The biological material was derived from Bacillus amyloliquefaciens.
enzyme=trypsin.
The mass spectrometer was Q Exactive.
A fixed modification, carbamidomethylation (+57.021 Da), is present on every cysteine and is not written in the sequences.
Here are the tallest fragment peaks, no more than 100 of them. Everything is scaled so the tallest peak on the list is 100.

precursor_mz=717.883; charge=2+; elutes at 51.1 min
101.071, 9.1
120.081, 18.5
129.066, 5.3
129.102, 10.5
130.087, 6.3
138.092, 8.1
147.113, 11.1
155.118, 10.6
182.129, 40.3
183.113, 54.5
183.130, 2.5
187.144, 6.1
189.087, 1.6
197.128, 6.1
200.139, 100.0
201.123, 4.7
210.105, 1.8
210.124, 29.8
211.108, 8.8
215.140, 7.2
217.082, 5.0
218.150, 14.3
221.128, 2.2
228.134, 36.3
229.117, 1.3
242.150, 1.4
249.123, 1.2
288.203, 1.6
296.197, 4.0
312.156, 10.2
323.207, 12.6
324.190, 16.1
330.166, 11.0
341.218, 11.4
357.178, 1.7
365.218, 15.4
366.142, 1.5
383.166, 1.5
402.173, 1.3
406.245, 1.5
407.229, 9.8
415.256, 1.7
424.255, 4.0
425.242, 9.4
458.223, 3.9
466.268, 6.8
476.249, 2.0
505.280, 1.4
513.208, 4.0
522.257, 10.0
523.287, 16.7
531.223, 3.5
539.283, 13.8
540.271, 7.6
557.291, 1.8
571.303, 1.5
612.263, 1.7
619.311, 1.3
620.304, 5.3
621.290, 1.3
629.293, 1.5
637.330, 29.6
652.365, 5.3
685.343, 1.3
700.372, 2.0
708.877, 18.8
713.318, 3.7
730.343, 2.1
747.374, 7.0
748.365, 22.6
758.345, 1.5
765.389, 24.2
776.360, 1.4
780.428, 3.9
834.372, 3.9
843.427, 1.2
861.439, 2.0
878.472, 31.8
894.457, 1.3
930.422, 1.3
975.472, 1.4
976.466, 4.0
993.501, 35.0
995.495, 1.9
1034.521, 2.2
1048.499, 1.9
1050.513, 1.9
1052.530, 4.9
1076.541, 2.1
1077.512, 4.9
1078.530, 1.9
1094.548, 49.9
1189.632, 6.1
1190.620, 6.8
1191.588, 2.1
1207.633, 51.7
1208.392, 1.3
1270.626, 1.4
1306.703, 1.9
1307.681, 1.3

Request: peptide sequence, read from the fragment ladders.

For precursor m/z 717.883 and charge 2+: neutral mass 1433.751 Da.

y ions read from the C-terminal end; the starting point is water plus a proton (19.018):
y1 147.113: +128.095 = K
y2 218.150: +71.037 = A
y3 365.218: +147.068 = F
y4 466.268: +101.050 = T
y5 523.287: +57.019 = G
y6 637.330: +114.043 = N
y7 765.389: +128.059 = Q
y8 878.472: +113.083 = L/I
y9 993.501: +115.029 = D
y10 1094.548: +101.047 = T
y11 1207.633: +113.085 = L/I
y12 1306.703: +99.070 = V
MH+ minus the last y ion: 128.06 = Q

From the N-terminus, the b series, with one proton (1.007) as its origin:
b2 228.134: +227.127 = possibly A + R, or L/I + N, or Q + V (order not shown)
b3 341.218: +113.084 = L/I
b5 557.291: +216.073 = possibly D + T, or E + S (order not shown)

The match is QVLTDIQNGTFAK (calculated mass 1433.751 Da). The ladders do not distinguish L from I.

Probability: 99%
Fragment matches: 147.113 = y(1), 218.150 = y(2), 365.218 = y(3), 466.268 = y(4), 523.287 = y(5), 637.330 = y(6), 765.389 = y(7), 878.472 = y(8), 993.501 = y(9), 1094.548 = y(10), 1207.633 = y(11), 1306.703 = y(12), 228.134 = b(2), 341.218 = b(3), 557.291 = b(5), 129.102 = y(1)-H2O, 130.087 = y(1)-NH3, 201.123 = y(2)-NH3, 505.280 = y(5)-H2O, 620.304 = y(6)-NH3, 747.374 = y(7)-H2O, 748.365 = y(7)-NH3, 861.439 = y(8)-NH3, 976.466 = y(9)-NH3, 1076.541 = y(10)-H2O, 1077.512 = y(10)-NH3, 210.124 = b(2)-H2O, 211.108 = b(2)-NH3, 323.207 = b(3)-H2O, 324.190 = b(3)-NH3, 424.255 = b(4)-H2O, 425.242 = b(4)-NH3, 539.283 = b(5)-H2O, 540.271 = b(5)-NH3, 652.365 = b(6)-H2O, 780.428 = b(7)-H2O, 1052.530 = b(10)-H2O, 101.071 = a(1), 200.139 = a(2), 708.877 = prec-H2O^2, 187.144 = internal LT-CO, 189.087 = internal TD-CO, 197.128 = internal LT-H2O, 215.140 = internal LT, 217.082 = internal TD, 221.128 = internal TF-CO, 229.117 = internal DI, 242.150 = internal IQ, 249.123 = internal TF, 312.156 = internal LTD-H2O, 330.166 = internal LTD, 357.178 = internal DIQ, 458.223 = internal TDIQ, 120.081 = immonium F